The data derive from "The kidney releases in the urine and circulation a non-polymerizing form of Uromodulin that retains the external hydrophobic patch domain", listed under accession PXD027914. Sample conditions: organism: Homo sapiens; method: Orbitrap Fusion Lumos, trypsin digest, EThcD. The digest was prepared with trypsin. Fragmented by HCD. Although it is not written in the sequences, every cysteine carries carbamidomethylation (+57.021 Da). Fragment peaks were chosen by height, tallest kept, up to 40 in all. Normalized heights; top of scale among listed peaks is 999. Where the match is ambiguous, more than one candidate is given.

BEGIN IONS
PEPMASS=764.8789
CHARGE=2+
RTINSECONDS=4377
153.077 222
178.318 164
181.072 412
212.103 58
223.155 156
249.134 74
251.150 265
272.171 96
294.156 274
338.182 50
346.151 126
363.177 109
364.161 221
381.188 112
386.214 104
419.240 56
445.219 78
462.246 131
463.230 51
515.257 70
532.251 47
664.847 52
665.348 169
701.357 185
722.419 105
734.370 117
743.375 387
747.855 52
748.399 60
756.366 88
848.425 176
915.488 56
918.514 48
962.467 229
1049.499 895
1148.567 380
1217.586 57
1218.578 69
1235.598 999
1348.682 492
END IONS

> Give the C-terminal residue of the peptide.
Arginine, symbol R.

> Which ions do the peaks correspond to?
ion	m/z
a1	153.077
b1	181.072
int(NP)	212.103
y2	272.171
b2	294.156
b3-H2O	363.177
b3	381.188
y3	386.214
b4-H2O	462.246
y4	515.257
y6	701.357
precursor-NH3^2	756.366
y7	848.425
y8	962.467
y9	1049.499
y10	1148.567
y11-H2O	1217.586
y11-NH3	1218.578
y11	1235.598
y12	1348.682

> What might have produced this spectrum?
#1 (carb)-HLSVSNFSVENPR 90%